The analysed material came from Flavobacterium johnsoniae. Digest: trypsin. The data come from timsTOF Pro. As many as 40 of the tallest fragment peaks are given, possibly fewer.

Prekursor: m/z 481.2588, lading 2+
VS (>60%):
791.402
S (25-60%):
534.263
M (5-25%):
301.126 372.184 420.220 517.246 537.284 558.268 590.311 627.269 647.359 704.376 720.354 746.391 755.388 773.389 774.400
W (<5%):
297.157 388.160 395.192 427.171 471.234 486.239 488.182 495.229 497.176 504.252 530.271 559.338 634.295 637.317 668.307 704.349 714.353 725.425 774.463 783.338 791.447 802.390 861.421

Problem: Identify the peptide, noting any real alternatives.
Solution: GISGINWSK
Probability correct: 99%
Competing matches: none found

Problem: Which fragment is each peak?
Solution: 297.157 is b4-H2O; 301.126 is NW internal; 372.184 is SGIN internal; 388.160 is NWS internal; 420.220 is y3; 471.234 is GINW internal; 517.246 is y4-NH3; 534.263 is y4; 647.359 is y5; 704.376 is y6; 773.389 is y7-H2O; 791.402 is y7

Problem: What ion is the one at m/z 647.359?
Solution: Ion y5 is the peak at m/z 647.359: the last 5 residues (INWSK), charge 1+.